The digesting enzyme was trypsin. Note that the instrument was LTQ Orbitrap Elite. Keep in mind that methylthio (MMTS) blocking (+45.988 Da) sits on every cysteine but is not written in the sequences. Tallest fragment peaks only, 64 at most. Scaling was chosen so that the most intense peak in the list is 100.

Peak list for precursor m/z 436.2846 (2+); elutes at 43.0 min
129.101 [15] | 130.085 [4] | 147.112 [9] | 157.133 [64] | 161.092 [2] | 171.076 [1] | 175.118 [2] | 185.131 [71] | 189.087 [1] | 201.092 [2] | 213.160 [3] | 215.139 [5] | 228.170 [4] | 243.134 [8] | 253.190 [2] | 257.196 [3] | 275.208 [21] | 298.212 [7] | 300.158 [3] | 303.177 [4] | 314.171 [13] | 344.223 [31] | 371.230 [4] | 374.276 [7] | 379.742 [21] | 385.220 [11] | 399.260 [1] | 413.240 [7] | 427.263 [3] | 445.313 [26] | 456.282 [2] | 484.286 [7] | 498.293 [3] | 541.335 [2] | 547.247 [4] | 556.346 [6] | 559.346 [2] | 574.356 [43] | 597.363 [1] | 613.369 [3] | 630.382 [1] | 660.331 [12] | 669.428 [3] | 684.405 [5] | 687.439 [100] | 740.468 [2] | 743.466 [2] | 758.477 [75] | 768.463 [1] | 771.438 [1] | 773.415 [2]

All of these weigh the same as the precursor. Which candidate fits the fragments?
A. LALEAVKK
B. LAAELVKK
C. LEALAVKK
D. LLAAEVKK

Final answer: A, LALEAVKK.

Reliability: confident
Fragment ions:
147.112  y1+
275.208  y2+
374.276  y3+
445.313  y4+
574.356  y5+
687.439  y6+
344.223  y6++
758.477  y7+
379.742  y7++
185.131  b2+
298.212  b3+
498.293  b5+
597.363  b6+
129.101  y1-H2O+
130.085  y1-NH3+
257.196  y2-H2O+
556.346  y5-H2O+
669.428  y6-H2O+
740.468  y7-H2O+
371.230  y7-NH3++
157.133  a2+
215.139  LE-CO internal
228.170  VK internal
243.134  LE internal
314.171  ALE internal
413.240  LEAV internal